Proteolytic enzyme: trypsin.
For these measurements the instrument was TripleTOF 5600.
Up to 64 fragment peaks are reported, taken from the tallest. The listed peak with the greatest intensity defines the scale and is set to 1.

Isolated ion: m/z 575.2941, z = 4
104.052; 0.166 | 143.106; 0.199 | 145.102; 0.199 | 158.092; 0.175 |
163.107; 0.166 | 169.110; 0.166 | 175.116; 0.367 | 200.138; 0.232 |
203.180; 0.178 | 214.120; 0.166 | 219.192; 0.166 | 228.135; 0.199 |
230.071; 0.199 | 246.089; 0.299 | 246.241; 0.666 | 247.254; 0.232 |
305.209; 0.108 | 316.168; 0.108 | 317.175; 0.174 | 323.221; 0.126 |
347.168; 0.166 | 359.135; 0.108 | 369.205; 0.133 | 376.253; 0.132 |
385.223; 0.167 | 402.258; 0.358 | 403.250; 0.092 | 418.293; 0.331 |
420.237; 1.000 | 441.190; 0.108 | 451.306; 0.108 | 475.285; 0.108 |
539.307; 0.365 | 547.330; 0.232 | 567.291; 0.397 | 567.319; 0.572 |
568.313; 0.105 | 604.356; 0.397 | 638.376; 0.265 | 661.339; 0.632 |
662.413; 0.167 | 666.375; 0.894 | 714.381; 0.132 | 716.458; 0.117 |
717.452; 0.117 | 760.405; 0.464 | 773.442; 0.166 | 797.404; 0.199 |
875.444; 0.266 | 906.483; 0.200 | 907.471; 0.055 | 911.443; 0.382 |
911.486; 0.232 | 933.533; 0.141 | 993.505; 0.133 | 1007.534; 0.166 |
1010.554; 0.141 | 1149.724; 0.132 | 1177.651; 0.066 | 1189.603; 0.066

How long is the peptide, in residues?
18 residues in total.

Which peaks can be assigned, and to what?
175.116 (y1 +R); 661.339 (y6); 760.405 (y7 +V); 1189.603 (y11); 420.237 (b1 +(+304.21)-D); 567.319 (b2 +F); 666.375 (b3 +V); 797.404 (b4 +M); 911.443 (b5 +N); 158.092 (y1-NH3); 385.223 (y3-NH3); 993.505 (b6-NH3); 539.307 (a2); 638.376 (a3); 200.138 (int NI-CO); 214.120 (int NV); 228.135 (int NI); 246.089 (int MN); 104.052 (M immonium)

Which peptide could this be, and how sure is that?
(+304.21)-DFVMNVVNSLDVGSDNIR, probability 0.99

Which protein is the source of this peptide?
Collagen type VI alpha 3 chain (COL6A3, A0ABI7X184), residues 454 to 471.

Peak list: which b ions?
b1, b2, b3, b4 and b5.

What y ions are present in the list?
y1, y6, y7 and y11.

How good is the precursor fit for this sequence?
Error in ppm: -6.8 (calculated m/z 575.2980).